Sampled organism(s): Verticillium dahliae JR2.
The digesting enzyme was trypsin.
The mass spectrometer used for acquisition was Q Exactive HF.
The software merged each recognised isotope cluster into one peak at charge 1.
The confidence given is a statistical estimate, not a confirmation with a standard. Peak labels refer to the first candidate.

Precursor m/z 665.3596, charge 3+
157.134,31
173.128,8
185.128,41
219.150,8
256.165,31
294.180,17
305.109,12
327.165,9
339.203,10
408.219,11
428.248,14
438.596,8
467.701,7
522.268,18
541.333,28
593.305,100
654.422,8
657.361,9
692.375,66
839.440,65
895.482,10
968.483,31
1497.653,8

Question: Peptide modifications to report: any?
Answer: No modifications to list.

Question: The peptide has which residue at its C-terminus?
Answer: K, lysine.

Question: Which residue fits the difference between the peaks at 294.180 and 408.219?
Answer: Subtraction gives 114.039, which matches the residue mass of asparagine (N) (114.043).

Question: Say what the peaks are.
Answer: 157.134 (a(2)); 185.128 (b(2)); 256.165 (b(3)); 294.180 (y(2)); 408.219 (y(3)); 522.268 (y(4)); 541.333 (b(6)); 593.305 (y(5)); 654.422 (b(7)); 692.375 (y(6)); 839.440 (y(7)); 895.482 (b(10)-H2O); 968.483 (y(8))

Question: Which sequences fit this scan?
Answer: LAAITALGDSLEFVANNFK [near certain, 99%]

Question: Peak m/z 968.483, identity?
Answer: At m/z 968.483: y(8), corresponding to the last 8 residues (EFVANNFK), charge 1+.